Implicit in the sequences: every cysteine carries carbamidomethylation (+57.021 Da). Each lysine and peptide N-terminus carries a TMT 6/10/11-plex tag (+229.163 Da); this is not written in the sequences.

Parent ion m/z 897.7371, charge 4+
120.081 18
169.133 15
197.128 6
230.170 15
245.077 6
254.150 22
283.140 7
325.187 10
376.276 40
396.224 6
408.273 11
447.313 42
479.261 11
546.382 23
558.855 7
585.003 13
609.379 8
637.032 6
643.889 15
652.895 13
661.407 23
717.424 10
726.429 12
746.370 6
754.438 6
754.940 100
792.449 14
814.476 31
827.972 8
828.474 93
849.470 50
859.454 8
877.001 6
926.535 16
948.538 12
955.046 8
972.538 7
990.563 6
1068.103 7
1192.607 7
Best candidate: KLDSLTTSFGFPVGAATLMDEVGMDVAK
Chance of being right: 99%
Not ruled out: none close
Modified residues: only the fixed ones
Elemental formula: C152[13C]12H266N33[15N]3O48S2
Monoisotopic mass: 3586.9235 Da
Backbone bonds with an ion: 19 of 27
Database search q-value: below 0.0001
Measured neutral mass: 3586.919 Da
Order not fixed by the main ion series: K1-D3, S4-T6, A16-M19, D20-E21
Ion assignments: 754.940 [b10++] | 828.474 [b11++] | 849.470 [y6+] | 447.313 [y2+] | 376.276 [y1+] | 546.382 [y3+] | 661.407 [y4+] | 254.150 [int(PVG)] | 120.081 [Imm-F] | 926.535 [b13++] | 643.889 [b8-H2O++] | 169.133 [int(PV-CO)] | 230.170 [intact tag] | 792.449 [y5+] | 652.895 [b8++] | 948.538 [y7+] | 726.429 [b9++] | 408.273 [b3++] | 717.424 [b9-H2O++] | 325.187 [int(PVGA)] | 609.379 [b7++] | 955.046 [b14++] | 558.855 [b6++] | 1192.607 [y9+] | 1068.103 [b17-NH3++] | 990.563 [b15++] | 197.128 [int(PV)] | 877.001 [b12++] | 396.224 [int(PVGAA)] | 245.077 [int(DE)]

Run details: Origin (species): Sus scrofa domesticus. Recorded for this sample: strain: Large White; material: myocardial tissue. Cleavage enzyme: trypsin. The measurements used Orbitrap Fusion as the mass spectrometer and HCD for fragmentation.